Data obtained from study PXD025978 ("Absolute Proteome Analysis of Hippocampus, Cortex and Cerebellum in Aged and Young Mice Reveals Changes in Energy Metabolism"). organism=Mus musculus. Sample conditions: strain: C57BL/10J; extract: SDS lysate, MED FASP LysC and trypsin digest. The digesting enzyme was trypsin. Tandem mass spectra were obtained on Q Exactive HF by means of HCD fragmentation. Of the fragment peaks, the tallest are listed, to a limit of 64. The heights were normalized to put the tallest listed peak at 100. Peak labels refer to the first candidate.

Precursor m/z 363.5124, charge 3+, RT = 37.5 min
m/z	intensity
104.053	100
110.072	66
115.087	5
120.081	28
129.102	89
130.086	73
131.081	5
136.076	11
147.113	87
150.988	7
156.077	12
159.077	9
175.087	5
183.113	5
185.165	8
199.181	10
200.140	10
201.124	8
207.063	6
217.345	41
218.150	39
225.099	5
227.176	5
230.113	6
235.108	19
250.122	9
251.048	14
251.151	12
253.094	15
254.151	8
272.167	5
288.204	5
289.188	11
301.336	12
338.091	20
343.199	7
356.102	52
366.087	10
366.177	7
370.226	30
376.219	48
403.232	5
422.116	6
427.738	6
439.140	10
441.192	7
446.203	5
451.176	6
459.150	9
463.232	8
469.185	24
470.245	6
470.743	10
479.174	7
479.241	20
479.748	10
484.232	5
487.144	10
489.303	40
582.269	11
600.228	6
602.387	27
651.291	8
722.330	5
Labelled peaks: 147.113 y1, 218.150 y2, 289.188 y3, 376.219 y4, 489.303 y5, 602.387 y6, 370.226 y7^2, 427.738 y8^2, 479.241 y9^2, 487.144 b4, 600.228 b5, 129.102 y1-18, 130.086 y1-17, 200.140 y2-18, 201.124 y2-17, 470.245 y9-18^2, 207.063 a2, 459.150 a4, 131.081 internal-SA-28, 159.077 internal-SA, 199.181 internal-LI-28, 225.099 internal-DH-28, 227.176 internal-LI, 230.113 internal-SAA, 251.151 internal-HL, 253.094 internal-DH, 343.199 internal-ISAA, 356.102 internal-CDH, 366.177 internal-DHL, 469.185 internal-CDHL, 104.053 M immonium, 110.072 H immonium
Likeliest peptide: MCDHLISAAK (prob. 99%)
Modifications: none | Error: -0.1 ppm | Share of listed intensity explained: 72% | Bond coverage: 9 of 9 | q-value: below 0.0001 | Neutral mass: 1087.515 Da